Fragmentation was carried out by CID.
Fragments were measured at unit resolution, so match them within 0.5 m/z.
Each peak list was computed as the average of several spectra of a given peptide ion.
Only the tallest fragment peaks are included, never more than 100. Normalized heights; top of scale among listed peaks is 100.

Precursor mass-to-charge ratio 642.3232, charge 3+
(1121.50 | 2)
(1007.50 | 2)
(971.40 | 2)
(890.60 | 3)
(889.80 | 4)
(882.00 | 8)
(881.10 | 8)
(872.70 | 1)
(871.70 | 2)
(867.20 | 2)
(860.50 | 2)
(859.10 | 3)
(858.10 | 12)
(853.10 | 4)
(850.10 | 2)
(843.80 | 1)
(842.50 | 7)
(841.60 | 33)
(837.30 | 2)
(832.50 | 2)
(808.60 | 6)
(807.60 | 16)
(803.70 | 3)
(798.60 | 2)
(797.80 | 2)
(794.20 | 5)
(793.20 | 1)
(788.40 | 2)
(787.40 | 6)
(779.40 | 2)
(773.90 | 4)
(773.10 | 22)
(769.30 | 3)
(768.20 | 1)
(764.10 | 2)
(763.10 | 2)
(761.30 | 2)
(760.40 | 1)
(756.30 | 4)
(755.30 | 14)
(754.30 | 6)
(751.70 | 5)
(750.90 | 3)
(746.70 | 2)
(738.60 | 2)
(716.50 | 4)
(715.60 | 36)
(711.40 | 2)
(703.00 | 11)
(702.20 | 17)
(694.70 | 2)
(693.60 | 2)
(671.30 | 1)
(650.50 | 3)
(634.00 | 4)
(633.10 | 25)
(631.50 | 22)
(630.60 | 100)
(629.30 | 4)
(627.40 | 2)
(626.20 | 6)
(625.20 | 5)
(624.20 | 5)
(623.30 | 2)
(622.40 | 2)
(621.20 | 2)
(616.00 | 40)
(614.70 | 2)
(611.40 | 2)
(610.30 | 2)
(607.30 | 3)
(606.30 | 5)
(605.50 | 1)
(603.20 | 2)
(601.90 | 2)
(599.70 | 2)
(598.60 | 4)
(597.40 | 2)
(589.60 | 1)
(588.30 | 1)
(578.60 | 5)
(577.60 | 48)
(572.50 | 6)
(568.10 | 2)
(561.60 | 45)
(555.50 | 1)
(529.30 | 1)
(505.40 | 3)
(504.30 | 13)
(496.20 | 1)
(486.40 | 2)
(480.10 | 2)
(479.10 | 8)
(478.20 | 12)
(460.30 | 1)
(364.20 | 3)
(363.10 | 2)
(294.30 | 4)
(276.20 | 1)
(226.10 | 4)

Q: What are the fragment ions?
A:
294.30: y(2) +FK
504.30: y(4) +PI
787.40: y(7) +PGE
577.60: y(10)++ +PLR
715.60: y(12)++ +FE
773.10: y(13)++ +D
841.60: y(14)++ +H
561.60: y(14)+++
711.40: b(12)++
226.10: b(2)-H2O
478.20: b(4)-H2O
625.20: b(5)-H2O
626.20: b(5)-NH3
754.30: b(6)-H2O
755.30: b(6)-NH3
702.20: b(12)-H2O++
807.60: b(14)-H2O++
881.10: b(15)-H2O++
633.10: y(5) or y(11)-H2O++
505.40: y(4) 13C
756.30: b(6)-NH3 13C
788.40: y(7) 13C

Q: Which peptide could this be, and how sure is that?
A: QDHDFEPLRPGEPIFK (confident)

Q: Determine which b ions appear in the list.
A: b12.

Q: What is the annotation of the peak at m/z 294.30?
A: It is y(2) at m/z 294.30: the last 2 residues (FK), charge 1+.